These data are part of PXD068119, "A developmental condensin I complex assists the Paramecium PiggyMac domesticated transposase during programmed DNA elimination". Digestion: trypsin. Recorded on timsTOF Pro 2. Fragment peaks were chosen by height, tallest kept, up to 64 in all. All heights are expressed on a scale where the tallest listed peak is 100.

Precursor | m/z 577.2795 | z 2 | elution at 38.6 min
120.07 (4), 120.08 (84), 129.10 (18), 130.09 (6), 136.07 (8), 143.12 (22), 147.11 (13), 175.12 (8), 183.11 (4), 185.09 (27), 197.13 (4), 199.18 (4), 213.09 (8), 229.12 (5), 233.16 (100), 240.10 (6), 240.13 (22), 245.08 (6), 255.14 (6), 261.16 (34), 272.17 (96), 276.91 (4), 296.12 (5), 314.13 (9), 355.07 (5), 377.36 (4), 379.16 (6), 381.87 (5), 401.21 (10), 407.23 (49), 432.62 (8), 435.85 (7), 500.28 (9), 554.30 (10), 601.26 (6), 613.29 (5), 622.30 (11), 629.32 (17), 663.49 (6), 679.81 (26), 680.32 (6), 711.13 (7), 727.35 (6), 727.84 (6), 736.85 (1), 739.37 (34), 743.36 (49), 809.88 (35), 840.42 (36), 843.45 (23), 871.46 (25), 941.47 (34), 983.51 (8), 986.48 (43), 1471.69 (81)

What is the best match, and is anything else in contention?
{"DPTTGQFPYK": "near certain"}

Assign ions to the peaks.
147.11 y1, 407.23 y3, 554.30 y4, 739.37 y6, 840.42 y7, 941.47 y8, 213.09 b2, 314.13 b3, 129.10 y1-18, 130.09 y1-17, 296.12 b3-18, 185.09 a2, 120.08 F immonium, 136.07 Y immonium

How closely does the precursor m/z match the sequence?
The calculated m/z is 577.2798, so the error is -0.6 ppm.

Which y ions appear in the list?
y1, y3, y4, y6, y7 and y8.

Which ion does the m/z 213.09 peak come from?
What appears at m/z 213.09 is b2, namely the first 2 residues (DP), charge 1+.

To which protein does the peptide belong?
Mitochondrial 2-oxoglutarate/malate carrier protein (GSPATT00033936001, A0C0Z3), residues 242 to 251 (not unique: other genes encoding it, 1).